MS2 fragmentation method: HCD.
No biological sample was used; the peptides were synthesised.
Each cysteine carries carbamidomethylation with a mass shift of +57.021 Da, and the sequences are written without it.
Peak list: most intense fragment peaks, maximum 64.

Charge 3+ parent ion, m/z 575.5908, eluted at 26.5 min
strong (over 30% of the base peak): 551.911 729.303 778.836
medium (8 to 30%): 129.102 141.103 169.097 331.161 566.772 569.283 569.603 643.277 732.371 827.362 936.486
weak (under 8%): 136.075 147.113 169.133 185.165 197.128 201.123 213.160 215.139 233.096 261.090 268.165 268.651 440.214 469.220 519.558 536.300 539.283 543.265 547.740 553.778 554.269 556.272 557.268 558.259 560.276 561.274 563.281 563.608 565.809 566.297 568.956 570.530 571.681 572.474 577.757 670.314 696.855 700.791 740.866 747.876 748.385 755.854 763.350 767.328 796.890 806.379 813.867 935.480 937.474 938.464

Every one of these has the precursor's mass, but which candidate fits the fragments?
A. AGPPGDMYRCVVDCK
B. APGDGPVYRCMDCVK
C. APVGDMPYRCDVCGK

Answer: C
Matched b and y ions stand at 2 for A, 4 for B and 10 for C.

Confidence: 99%
Matched peaks: 129.10 -> y1-H2O, 136.08 -> Imm-Y, 141.10 -> a2, 147.11 -> y1, 169.10 -> b2, 268.17 -> b3, 440.21 -> b5, 519.56 -> y13+++, 551.91 -> y14+++, 577.76 -> y9++, 643.28 -> y10++, 700.79 -> y11++, 729.30 -> y12++, 778.84 -> y13++, 827.36 -> y14++